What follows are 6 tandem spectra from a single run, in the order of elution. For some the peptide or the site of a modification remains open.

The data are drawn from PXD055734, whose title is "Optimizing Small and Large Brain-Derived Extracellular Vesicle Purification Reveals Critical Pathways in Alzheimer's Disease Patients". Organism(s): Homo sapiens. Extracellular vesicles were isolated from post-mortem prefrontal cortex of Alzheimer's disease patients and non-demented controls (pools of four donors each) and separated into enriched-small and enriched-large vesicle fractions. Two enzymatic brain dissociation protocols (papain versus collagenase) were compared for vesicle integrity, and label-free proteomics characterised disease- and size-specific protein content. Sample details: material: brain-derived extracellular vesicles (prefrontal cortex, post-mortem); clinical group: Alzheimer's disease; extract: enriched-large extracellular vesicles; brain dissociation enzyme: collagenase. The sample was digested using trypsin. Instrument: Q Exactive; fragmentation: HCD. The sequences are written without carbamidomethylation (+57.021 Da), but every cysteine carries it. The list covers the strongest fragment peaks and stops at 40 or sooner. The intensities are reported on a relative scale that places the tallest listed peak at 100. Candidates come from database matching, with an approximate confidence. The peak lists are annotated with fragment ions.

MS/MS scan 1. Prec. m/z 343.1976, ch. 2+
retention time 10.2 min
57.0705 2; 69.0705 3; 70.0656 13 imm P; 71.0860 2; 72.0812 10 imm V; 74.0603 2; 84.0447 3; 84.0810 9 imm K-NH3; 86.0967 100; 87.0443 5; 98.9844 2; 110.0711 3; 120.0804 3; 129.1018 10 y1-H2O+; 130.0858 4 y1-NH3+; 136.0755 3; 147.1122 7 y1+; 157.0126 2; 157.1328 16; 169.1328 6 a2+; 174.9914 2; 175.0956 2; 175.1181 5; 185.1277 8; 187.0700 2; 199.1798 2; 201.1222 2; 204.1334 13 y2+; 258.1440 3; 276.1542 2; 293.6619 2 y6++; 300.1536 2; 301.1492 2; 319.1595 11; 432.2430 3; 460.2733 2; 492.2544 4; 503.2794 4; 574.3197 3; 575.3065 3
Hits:
1. VPDAVGK | 45%

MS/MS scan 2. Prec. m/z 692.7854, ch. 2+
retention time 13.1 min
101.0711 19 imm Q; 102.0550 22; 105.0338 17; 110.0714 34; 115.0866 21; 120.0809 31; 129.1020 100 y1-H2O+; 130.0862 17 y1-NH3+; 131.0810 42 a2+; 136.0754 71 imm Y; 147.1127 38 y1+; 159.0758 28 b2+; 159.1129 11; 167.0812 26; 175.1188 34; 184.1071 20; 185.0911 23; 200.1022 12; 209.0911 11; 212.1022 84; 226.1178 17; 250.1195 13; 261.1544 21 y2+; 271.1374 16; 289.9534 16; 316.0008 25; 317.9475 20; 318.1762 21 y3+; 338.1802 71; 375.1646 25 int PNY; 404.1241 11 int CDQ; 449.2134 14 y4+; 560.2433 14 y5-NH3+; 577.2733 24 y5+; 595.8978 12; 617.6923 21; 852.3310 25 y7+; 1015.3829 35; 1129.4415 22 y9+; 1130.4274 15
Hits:
1. SAPNYCDQMGNK | 99%
Modifications: only the fixed ones
Cleavages seen: 8 of 11
Organism: Homo sapiens

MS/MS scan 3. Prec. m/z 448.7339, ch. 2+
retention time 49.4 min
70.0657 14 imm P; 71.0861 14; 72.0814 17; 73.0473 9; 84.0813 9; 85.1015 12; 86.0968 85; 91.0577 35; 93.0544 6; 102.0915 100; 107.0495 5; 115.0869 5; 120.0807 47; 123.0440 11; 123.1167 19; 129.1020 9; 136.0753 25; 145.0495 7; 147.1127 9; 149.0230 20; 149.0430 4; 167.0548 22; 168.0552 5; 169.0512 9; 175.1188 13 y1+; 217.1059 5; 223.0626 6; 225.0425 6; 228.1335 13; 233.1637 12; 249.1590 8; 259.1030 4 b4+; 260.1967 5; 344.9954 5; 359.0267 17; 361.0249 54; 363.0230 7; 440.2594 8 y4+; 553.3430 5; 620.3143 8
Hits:
1. GSGGTPAPPR | 55%

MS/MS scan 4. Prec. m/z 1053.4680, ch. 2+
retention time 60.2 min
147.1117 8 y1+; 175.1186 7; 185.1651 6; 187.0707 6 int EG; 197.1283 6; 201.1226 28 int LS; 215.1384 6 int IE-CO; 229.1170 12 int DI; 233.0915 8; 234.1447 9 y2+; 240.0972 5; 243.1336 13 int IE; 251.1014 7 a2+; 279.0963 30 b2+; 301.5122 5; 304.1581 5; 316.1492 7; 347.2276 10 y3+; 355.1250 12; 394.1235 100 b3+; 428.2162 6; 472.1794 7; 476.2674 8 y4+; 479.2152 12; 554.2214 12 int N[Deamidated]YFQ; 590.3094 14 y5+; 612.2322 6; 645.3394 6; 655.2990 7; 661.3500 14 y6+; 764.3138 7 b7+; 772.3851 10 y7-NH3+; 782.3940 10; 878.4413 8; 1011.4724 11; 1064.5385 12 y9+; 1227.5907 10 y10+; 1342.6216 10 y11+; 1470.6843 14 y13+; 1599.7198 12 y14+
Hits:
1. YDDIEGAN[Deamidated]YFQQANELSK | 99%
Modifications: deamidation on N8
Cleavages seen: 13 of 17
Organism: Homo sapiens

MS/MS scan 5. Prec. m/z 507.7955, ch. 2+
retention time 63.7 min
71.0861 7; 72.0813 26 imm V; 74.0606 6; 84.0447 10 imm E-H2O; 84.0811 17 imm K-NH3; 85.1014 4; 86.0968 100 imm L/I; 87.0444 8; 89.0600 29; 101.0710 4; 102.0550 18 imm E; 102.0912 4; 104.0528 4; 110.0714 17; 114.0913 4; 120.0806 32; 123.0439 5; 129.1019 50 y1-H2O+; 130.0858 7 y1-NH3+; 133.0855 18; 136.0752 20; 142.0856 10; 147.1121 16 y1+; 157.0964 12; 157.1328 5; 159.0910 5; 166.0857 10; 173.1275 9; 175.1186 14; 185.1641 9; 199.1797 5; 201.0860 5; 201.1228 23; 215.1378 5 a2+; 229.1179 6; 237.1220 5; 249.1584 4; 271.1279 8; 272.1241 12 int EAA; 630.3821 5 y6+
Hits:
1. LEAALAAEVK | 55%

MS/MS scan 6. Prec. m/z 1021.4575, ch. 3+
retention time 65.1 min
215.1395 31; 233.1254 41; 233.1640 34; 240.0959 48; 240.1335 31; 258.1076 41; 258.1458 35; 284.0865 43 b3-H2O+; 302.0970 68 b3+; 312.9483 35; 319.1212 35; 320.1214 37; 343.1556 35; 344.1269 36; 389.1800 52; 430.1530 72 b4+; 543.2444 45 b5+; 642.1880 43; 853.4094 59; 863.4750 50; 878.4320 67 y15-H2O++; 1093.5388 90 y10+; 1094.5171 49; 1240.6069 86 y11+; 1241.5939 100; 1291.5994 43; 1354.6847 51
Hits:
1. DGEQIEQEEDDEKYIFSDDSSQLTIK selected as M+1 | 40%
2. DGEQIEQEEDDEKYIFSDDSSQ[Deamidated]LTIK | 10%